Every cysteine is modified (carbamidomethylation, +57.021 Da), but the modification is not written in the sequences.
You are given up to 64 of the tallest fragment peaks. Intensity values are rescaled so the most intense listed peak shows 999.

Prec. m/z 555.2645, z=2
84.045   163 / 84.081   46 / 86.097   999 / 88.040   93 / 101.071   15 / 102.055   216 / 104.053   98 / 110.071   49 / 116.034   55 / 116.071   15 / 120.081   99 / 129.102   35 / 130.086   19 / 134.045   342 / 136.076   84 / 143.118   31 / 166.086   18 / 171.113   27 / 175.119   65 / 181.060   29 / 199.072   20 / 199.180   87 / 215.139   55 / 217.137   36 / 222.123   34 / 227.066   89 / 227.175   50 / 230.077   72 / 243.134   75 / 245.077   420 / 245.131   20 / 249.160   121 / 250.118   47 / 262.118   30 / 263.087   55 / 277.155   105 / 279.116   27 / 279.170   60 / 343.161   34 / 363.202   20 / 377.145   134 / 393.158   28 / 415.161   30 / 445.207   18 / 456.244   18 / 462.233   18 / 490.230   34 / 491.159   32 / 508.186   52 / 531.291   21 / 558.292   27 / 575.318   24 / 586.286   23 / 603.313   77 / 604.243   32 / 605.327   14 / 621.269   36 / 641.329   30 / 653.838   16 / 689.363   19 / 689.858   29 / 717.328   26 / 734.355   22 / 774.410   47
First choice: LIDNFMIED, 99%
Modified residues: none; Molecular formula: C49H76N10O17S; Monoisotopic mass: 1108.5111 Da; Backbone bonds with an ion: 6 of 8; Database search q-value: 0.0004; Residues whose order the peaks leave open: D3-N4
Ions assigned: 134.045 (y_1+), 263.087 (y_2+), 227.175 (b_2+), 456.244 (b_4+), 603.313 (b_5+), 734.355 (b_6+), 116.034 (y_1-H2O+), 245.077 (y_2-H2O+), 586.286 (b_5-NH3+), 717.328 (b_6-NH3+), 199.180 (a_2+), 575.318 (a_5+), 215.139 (internal IE-CO), 217.137 (internal MI-CO), 230.077 (internal DN), 243.134 (internal IE), 245.131 (internal MI), 262.118 (internal NF), 279.116 (internal FM), 343.161 (internal IDN), 377.145 (internal DNF), 393.158 (internal NFM), 490.230 (internal IDNF), 508.186 (internal DNFM), 84.045 (immonium E-H2O), 86.097 (immonium L/I), 88.040 (immonium D), 102.055 (immonium E), 104.053 (immonium M), 120.081 (immonium F)

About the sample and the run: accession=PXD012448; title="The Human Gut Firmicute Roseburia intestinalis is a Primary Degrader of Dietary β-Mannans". Sample organism: Roseburia intestinalis L1-82. Enzymatic digestion was performed using trypsin. Fragmentation by HCD; spectra measured on Q Exactive.